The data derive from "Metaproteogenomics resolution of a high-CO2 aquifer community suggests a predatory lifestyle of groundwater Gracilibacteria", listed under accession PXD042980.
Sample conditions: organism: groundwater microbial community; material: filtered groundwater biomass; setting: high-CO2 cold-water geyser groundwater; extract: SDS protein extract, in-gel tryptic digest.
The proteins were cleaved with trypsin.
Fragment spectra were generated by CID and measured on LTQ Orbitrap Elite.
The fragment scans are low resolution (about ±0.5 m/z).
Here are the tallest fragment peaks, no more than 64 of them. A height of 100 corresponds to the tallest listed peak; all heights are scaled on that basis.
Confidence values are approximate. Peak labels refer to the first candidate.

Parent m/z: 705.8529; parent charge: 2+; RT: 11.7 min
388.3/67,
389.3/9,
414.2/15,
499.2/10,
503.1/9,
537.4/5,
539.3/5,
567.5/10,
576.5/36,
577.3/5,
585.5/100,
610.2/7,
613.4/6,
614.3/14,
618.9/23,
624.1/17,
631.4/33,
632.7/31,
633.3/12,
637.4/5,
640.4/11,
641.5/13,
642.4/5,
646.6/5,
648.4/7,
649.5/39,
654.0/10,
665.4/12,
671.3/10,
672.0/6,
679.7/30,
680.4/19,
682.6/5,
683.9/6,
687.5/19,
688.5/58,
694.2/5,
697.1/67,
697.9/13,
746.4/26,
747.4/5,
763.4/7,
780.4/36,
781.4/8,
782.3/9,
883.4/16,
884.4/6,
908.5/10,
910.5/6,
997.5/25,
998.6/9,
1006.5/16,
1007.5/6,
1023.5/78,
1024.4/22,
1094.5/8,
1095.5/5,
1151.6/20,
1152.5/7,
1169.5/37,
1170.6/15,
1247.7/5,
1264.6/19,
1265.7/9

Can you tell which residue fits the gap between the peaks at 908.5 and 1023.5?
With a residue mass of 115.0, aspartate (D) matches the gap of 115.0.

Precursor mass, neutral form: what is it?
The m/z less the proton mass (1.00728), all multiplied by 2, is 1409.691 Da.

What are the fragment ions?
{"388.3": "y4+", "631.4": "y6+ +QD", "746.4": "y7+ +D", "883.4": "y8+ +H", "997.5": "y9+ +N", "499.2": "y9++", "1169.5": "y11+ +GD", "585.5": "y11++", "649.5": "y12++ +K", "414.2": "b4+", "665.4": "b6+ +NH", "780.4": "b7+ +D", "908.5": "b8+ +Q", "1023.5": "b9+ +D", "1094.5": "b10+ +A", "1151.6": "b11+ +G", "1264.6": "b12+ +I", "613.4": "y6-H2O+", "614.3": "y6-NH3+", "640.4": "y12-H2O++", "648.4": "b6-NH3+", "763.4": "b7-NH3+", "1006.5": "b9-NH3+", "1247.7": "b12-NH3+", "637.4": "a6+", "576.5": "b11++ or y11-H2O++", "697.1": "prec-H2O++", "389.3": "y4+ M+1", "747.4": "y7+ M+1", "781.4": "b7+ M+1", "884.4": "y8+ M+1", "998.6": "y9+ M+1", "1007.5": "b9-NH3+ M+1", "1024.4": "b9+ M+1", "1170.6": "y11+ M+1", "1265.7": "b12+ M+1"}

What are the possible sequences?
LKGDNHDQDAGIK
Confidence: very strong

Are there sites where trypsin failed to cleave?
The chain stayed uncut after K2, which makes 1.

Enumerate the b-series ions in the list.
b4, b6, b7, b8, b9, b10, b11 and b12.

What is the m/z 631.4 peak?
m/z 631.4: y6+, the last 6 residues (QDAGIK), charge 1+.